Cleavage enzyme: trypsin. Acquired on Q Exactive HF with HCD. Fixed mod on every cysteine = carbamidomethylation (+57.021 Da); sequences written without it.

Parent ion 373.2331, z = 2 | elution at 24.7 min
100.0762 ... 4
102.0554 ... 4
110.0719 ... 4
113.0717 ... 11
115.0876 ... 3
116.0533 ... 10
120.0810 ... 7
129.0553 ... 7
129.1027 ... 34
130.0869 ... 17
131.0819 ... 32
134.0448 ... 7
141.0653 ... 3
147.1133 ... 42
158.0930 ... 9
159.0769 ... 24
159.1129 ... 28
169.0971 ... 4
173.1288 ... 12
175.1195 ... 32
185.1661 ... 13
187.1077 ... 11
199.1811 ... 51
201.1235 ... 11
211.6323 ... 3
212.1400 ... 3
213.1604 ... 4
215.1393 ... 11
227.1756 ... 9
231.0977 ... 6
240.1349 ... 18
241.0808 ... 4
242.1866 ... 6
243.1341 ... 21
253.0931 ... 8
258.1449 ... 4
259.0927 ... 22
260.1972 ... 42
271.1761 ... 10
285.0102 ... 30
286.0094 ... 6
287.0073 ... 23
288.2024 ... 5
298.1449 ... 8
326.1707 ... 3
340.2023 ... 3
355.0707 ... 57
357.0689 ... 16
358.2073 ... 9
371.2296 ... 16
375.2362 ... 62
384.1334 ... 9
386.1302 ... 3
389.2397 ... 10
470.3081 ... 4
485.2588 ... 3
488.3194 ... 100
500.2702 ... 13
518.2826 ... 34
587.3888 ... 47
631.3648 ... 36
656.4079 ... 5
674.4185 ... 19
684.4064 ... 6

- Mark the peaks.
  - y1, 175.1195
- y2, 288.2024
- y3, 375.2362
- y4, 488.3194
- y5, 587.3888
- y6, 674.4185
- b2, 159.0769
- b3, 258.1449
- b4, 371.2296
- y1-NH3, 158.0930
- y2-NH3, 271.1761
- y3-NH3, 358.2073
- y4-H2O, 470.3081
- y6-H2O, 656.4079
- b2-H2O, 141.0653
- b3-H2O, 240.1349
- a2, 131.0819

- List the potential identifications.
  ASVLSIR
Est. probability: 99%

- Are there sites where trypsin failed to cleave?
  Zero missed sites.

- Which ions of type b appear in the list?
  b2, b3 and b4.